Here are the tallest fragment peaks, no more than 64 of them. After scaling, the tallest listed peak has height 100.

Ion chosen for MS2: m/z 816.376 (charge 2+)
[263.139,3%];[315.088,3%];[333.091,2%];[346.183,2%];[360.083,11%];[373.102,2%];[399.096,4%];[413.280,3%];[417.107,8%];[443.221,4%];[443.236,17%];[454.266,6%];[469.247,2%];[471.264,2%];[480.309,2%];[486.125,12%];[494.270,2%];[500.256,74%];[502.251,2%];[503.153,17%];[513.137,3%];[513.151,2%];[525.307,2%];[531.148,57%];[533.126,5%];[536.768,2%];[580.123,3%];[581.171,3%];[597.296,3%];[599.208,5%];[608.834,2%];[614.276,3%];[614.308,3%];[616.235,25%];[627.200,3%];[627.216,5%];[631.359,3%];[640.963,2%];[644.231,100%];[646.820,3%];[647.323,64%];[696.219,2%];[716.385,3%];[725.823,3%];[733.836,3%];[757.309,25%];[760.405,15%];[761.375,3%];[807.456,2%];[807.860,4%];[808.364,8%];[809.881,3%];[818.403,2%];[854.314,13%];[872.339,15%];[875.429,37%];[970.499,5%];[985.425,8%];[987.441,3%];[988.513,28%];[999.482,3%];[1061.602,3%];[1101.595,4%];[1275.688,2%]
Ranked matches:
  C(pyrocam)DTGNILDIFGPGNR	likely, 70%
Annotation: b6 (644.231), y5 (500.256), y6 (647.323), b5 (531.148), y8 (875.429), y9 (988.513), a6 (616.235), b7 (757.309), y4 (443.236), a5 (503.153), y7 (760.405), b8 (872.339), b3 (360.083), b4 (417.107), precursor-NH3++ isotope (808.364), b9 (985.425), y9-H2O (970.499), precursor-NH3++ (807.860), y10 (1101.595), b4-H2O (399.096), b6-NH3 (627.200), b5-H2O (513.137), y3 (346.183)

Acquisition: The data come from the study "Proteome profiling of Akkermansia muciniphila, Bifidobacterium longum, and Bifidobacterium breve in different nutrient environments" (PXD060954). The sample is from Akkermansia muciniphila ATCC BAA-835. The sample: strain: ATCC BAA-835; treatment: monoculture; medium: BHI base medium; material: cell pellet; time: 24 h. The sample was digested using trypsin. Instrument | timsTOF Pro.